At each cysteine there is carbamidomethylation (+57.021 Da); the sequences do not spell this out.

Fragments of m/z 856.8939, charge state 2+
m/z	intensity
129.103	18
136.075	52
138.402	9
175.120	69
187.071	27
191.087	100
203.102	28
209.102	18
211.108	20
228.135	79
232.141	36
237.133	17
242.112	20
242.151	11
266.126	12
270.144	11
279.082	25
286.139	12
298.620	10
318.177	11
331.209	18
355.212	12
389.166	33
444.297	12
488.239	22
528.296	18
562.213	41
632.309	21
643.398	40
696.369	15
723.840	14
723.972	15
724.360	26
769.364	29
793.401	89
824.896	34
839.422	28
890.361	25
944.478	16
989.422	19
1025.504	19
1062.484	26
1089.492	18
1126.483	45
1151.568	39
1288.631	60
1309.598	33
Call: TTGEVVHVDGGVHM(ox)MGA [possible, 50%]; else TTGEVVHVDGGVHMM(ox)GA [possible, 45%]
The fragments leave the site open.
Protein: Enoyl-[acyl-carrier-protein] reductase [NADH] (inhA4, A0ABY3ZBD7)
Species: Streptomyces rimosus
Measured neutral mass: 1711.773 Da
Annotation for the first candidate: 1288.631 [b13] | 1126.483 [y11] | 562.213 [y5] | 1151.568 [b12] | 824.896 [precursor-CH4SO(2+)] | 389.166 [b4] | 203.102 [b2] | 1062.484 [y11-CH4SO] | 724.360 [b7] | 890.361 [y9] | 488.239 [b5] | 242.112 [b3-H2O] | 989.422 [y10] | 696.369 [a7] | 286.139 [internal GEV]

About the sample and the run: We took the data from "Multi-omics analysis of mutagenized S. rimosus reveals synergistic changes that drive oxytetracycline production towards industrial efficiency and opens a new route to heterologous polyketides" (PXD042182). Sample origin: Streptomyces rimosus subsp. rimosus. Sample details: material: cells. The sample was digested using trypsin. The experiment used Q Exactive HF as its mass spectrometer. Note that fragments of known charge are reported as if singly charged.